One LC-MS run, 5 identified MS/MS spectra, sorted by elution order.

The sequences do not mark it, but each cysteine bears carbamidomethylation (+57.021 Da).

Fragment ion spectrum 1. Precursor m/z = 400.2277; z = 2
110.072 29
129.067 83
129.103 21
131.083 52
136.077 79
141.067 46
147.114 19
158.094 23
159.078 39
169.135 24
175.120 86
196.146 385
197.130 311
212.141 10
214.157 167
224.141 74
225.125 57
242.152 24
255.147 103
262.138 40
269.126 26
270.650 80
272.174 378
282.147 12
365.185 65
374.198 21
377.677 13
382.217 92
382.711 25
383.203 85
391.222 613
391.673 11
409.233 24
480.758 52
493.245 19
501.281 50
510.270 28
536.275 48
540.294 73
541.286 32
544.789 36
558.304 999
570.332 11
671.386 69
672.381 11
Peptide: QIGTQPR - 0.99
Molecular formula: C33H58N12O11 | Theoretical neutral mass: 798.4348 Da | Bond coverage: 5 of 6 | Protein: Tectonin beta-propeller repeat-containing protein 2 (TECPR2, O15040)
What each peak is:
  558.304 y5
  391.222 precursor-H2O++
  272.174 y2
  214.157 a2
  255.147 y2-NH3
  175.120 y1
  383.203 y3-NH3
  270.650 y5-H2O++
  224.141 b2-H2O
  540.294 y5-H2O
  671.386 y6
  225.125 b2-NH3
  131.083 int(GT-CO)
  501.281 y4
  141.067 int(GT-H2O)
  159.078 int(GT)
  510.270 b5-H2O
  242.152 b2
  158.094 y1-NH3
  282.147 b3-NH3

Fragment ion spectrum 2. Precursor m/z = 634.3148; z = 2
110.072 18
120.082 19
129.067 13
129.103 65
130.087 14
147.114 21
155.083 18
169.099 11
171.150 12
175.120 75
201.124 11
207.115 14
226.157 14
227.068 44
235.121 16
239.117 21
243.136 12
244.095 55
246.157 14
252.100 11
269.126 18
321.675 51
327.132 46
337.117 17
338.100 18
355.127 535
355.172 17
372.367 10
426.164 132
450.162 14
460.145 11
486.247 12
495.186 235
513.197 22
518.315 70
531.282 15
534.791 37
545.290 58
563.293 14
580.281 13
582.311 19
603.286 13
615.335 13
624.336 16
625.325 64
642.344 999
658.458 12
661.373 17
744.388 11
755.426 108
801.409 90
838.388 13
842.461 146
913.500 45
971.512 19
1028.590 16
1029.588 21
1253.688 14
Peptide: [-17.0265]-QDQASLPPAMAR - 0.99
Molecular formula: C53H86N16O18S | Theoretical neutral mass: 1266.6027 Da | Bond coverage: 8 of 11 | Protein: Tyrosine-protein phosphatase non-receptor type 14 (PTPN14, Q15678)
What each peak is:
  642.344 y6
  355.127 b3
  495.186 b5-H2O
  842.461 y8
  426.164 b4
  755.426 y7
  175.120 y1
  545.290 y5
  244.095 int(DQ)
  321.675 y6++
  327.132 a3
  913.500 y9
  227.068 b2
  513.197 b5
  338.100 b3-NH3
  337.117 b3-H2O
  246.157 y2
  201.124 int(SL)
  169.099 int(PA)

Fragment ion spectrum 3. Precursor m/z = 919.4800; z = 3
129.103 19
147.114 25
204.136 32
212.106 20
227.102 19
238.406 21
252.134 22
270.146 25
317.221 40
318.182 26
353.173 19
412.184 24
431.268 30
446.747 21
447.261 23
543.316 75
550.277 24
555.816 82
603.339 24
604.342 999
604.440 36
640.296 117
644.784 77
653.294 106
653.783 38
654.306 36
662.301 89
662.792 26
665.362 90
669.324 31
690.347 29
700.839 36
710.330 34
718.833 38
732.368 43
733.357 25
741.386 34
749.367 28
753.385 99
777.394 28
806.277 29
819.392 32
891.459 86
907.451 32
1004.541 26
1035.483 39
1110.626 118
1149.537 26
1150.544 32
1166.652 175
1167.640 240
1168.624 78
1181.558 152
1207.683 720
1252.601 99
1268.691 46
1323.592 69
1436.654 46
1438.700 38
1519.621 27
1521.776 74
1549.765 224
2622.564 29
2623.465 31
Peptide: SRSSSLNSTDSGSGLLPPGLQATPELGK - 0.90
Molecular formula: C115H194N34O44 | Theoretical neutral mass: 2755.3988 Da | Bond coverage: 11 of 27 | Protein: Tectonin beta-propeller repeat-containing protein 2 (TECPR2, O15040)
What each peak is:
  604.342 y12++
  1207.683 y12
  1549.765 b16
  1110.626 y11
  653.294 b14-H2O++
  662.301 b14++
  555.816 y11++
  543.316 y5
  1323.592 b14
  1436.654 b15
  732.368 b7
  317.221 y3
  1035.483 b10
  653.783 b14-NH3++
  718.833 b15++
  710.330 b15-NH3++
  819.392 b8
  204.136 y2
  1004.541 y21-NH3++
  270.146 int(ATP)
  147.114 y1
  129.103 y1-H2O
  227.102 int(PE)

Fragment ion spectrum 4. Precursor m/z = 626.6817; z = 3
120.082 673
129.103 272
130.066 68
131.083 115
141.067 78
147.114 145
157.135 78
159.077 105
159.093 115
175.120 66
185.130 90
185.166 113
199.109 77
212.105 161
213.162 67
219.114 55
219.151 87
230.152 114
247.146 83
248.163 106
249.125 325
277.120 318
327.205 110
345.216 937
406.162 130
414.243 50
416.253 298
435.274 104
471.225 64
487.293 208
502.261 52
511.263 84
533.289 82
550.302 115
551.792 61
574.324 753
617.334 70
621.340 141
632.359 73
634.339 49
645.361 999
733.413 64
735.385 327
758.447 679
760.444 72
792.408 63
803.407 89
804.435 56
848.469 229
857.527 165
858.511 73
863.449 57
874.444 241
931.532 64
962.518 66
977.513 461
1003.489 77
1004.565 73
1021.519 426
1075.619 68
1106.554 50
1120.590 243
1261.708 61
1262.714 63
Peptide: GTASATKWAFVLASAAPTK - 0.99
Molecular formula: C86H136N22O25 | Theoretical neutral mass: 1877.0047 Da | Bond coverage: 13 of 18 | Protein: Tectonin beta-propeller repeat-containing protein 2 (TECPR2, O15040)
What each peak is:
  645.361 y7
  345.216 y3
  574.324 y6
  758.447 y8
  120.082 imm(F)
  1021.519 b10
  416.253 y4
  129.103 y1-H2O
  1120.590 b11
  874.444 b9
  487.293 y5
  857.527 y9
  212.105 b3-H2O
  147.114 y1
  131.083 a2
  159.093 imm(W)
  230.152 y2-H2O
  185.166 int(VL-CO)
  327.205 y3-H2O
  248.163 y2
  159.077 b2
  185.130 int(LA)
  803.407 b8
  219.151 int(FV-CO)
  511.263 b10++
  247.146 int(FV)
  533.289 int(KWAF)
  157.135 int(LA-CO)
  141.067 b2-H2O
  199.109 int(PT)
  617.334 b7
  1075.619 y11
  213.162 int(VL)
  471.225 b6-H2O
  1262.714 y12 isotope
  551.792 b11-H2O++
  1261.708 y12
  219.114 int(AF)
  502.261 b10-H2O++

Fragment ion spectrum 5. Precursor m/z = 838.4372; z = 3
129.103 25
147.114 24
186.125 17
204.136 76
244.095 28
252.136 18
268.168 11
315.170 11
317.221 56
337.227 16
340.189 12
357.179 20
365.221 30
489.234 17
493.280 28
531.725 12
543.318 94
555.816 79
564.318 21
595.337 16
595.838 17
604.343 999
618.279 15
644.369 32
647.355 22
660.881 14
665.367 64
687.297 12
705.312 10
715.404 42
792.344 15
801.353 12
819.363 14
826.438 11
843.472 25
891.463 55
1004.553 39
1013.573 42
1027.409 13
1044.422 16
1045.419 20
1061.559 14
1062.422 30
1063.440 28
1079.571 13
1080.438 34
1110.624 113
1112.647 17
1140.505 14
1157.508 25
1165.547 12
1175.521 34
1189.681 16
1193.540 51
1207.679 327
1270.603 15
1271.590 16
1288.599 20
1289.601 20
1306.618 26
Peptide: SSSLNSTDSGSGLLPPGLQATPELGK - 0.99
Molecular formula: C106H177N29O41 | Theoretical neutral mass: 2512.2657 Da | Bond coverage: 13 of 25 | Protein: Tectonin beta-propeller repeat-containing protein 2 (TECPR2, O15040)
What each peak is:
  604.343 y12++
  1207.679 y12
  1110.624 y11
  543.318 y5
  555.816 y11++
  204.136 y2
  317.221 y3
  1193.540 b13
  715.404 y7
  1013.573 y10
  1175.521 b13-H2O
  644.369 y6
  365.221 int(LPPG)
  493.280 int(PPGLQ)
  244.095 b3-H2O
  1306.618 b14
  129.103 y1-H2O
  843.472 y8
  147.114 y1
  564.318 int(PPGLQA)
  357.179 b4-H2O
  1289.601 b14-NH3
  252.136 int(PPG)
  489.234 b5
  595.838 y12-H2O++ isotope
  186.125 y2-H2O
  595.337 y12-H2O++
  792.344 b8
  660.881 y13++
  1165.547 a13
  340.189 int(PEL)
  826.438 y8-NH3
  315.170 int(SLN)
  268.168 int(PGL)

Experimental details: Organism: Homo sapiens. The enzyme used for digestion was trypsin. The fragments were produced by HCD.